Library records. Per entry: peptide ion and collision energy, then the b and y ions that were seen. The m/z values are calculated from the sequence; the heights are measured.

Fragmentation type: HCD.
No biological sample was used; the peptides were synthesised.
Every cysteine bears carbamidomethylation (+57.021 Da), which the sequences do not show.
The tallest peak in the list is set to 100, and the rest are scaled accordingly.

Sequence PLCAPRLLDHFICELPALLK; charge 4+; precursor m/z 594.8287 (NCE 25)
147.11	10	y1
211.14	20	b2
260.20	7	y2
271.19	9	y5++
348.19	7	b6++
391.88	14	b10+++
440.90	61	b11+++
472.27	15	y8++
478.60	44	b12+++
528.81	16	y9++
531.94	13	b13+++
541.37	35	y5
574.95	26	b14+++
587.31	68	b10++
602.34	14	y10++
612.65	15	b15+++
654.45	11	y6
660.85	40	b11++
668.68	10	b17+++
669.38	20	y17+++
717.39	16	b12++
722.72	100	y18+++
760.42	48	y19+++
783.50	14	y7
841.47	12	y14++
861.93	18	b14++
918.47	15	b15++
943.53	73	y8
1002.51	18	b17++
1056.61	18	y9
1059.06	8	b18++

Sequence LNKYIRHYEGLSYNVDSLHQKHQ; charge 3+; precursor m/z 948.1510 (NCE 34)
147.08	33	y1
228.13	22	b2
284.14	100	y2
339.18	20	y5++
412.23	31	y3
519.29	24	b4
540.29	29	y4
609.32	38	b9++
637.84	82	b10++
677.35	41	y5
694.38	50	b11++
737.89	65	b12++
788.48	30	b6
876.45	51	b14++
877.46	45	y7
925.54	27	b7
983.49	31	b16++
992.49	45	y8
1083.55	19	b18++
1091.56	28	y9
1162.58	18	y19++
1205.60	43	y10
1217.64	20	b9
1274.66	26	b10
1368.67	16	y11
1387.75	28	b11

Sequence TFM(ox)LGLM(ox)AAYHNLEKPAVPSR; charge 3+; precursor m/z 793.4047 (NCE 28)
175.12	6	y1
249.12	17	b2
313.68	3	y6++
359.20	18	y3
377.73	4	y7++
396.16	33	b3
509.24	8	b4
555.82	4	y10++
566.26	7	b5
624.35	12	y11++
626.36	51	y6
679.35	3	b6
705.88	10	y12++
741.40	17	y13++
748.36	6	b13++
754.46	12	y7
776.92	26	y14++
850.43	40	y15++
883.50	8	y8
897.42	2	b8
906.97	17	y16++
935.49	100	y17++
992.03	63	y18++
1010.51	7	b18++
1065.55	34	y19++
1110.63	7	y10
1410.75	2	y12

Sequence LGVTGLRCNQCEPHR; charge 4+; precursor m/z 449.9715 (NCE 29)
171.11	12	b2
175.12	16	y1
205.12	10	y3++
270.18	2	b3
312.18	5	y2
409.23	52	y3
413.68	1	y6++
429.24	3	b8++
476.22	6	y11+++
486.26	3	b9++
509.90	22	y12+++
538.27	13	y4
542.92	3	y13+++
550.29	4	b10++
628.77	8	y9++
685.31	8	y10++
698.30	17	y5
713.82	51	y11++
764.35	100	y12++
826.36	2	y6
971.51	1	b9

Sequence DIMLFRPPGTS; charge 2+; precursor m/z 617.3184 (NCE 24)
104.05	7	immonium M
106.05	11	y1
207.10	5	y2
229.12	52	b2
360.16	67	b3
437.74	4	y8++
458.22	36	y5
473.24	24	b4
503.26	36	y9++
564.80	6	b10++
614.33	36	y6
620.31	5	b5
761.39	100	y7
776.41	30	b6
874.48	54	y8
1005.52	36	y9
1027.54	2	b9
1128.59	3	b10

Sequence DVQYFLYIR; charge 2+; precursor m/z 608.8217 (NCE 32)
175.12	22	y1
215.10	43	b2
282.68	1	y4++
288.20	15	y2
343.16	38	b3
356.21	2	y5++
437.74	1	y6++
451.27	46	y3
501.77	1	y7++
506.22	8	b4
564.35	42	y4
653.29	2	b5
711.42	80	y5
766.38	1	b6
874.48	100	y6
1002.54	52	y7

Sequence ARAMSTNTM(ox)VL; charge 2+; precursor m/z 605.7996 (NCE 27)
132.10	12	y1
231.17	32	y2
417.20	22	b8++
430.22	17	b4
490.72	47	b9++
540.25	27	b10++
732.35	17	b7
833.39	37	b8
980.43	100	b9

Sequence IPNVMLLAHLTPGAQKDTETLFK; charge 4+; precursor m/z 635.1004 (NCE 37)
147.11	100	y1
211.14	40	b2
294.18	82	y2
325.19	14	b3
407.27	27	y3
491.27	13	y8++
495.28	17	b9++
508.31	25	y4
555.30	31	y9++
555.30	31	b5
562.63	15	y15+++
586.31	13	y16+++
619.32	15	y11++
667.85	96	y12++
679.39	16	b13++
705.38	23	y19+++
718.38	48	y13++
738.40	51	y6
738.40	51	y20+++
774.92	11	y14++
776.42	12	y21+++
843.45	28	y15++
853.43	62	y7
878.97	16	y16++
935.51	20	y17++
981.53	46	y8
989.56	11	b9
1057.57	15	y19++
1109.58	13	y9
1237.64	12	y11
1334.70	44	y12

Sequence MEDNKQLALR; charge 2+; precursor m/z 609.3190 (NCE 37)
175.12	64	y1
261.09	28	b2
288.20	17	y2
359.24	44	y3
364.74	9	y6++
376.12	15	b3
421.76	11	y7++
472.32	80	y4
479.28	9	y8++
490.16	3	b4
543.80	9	y9++
600.38	100	y5
618.26	3	b5
728.48	35	y6
746.31	5	b6
842.52	36	y7
859.40	1	b7
957.55	54	y8
1086.59	22	y9

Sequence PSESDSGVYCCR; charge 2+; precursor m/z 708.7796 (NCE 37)
175.12	25	y1
185.09	43	b2
314.13	16	b3
335.15	11	y2
495.18	22	y3
658.24	50	y4
757.31	10	y5
814.33	43	y6
901.37	100	y7
1016.39	36	y8
1103.42	62	y9
1232.47	37	y10
1319.50	78	y11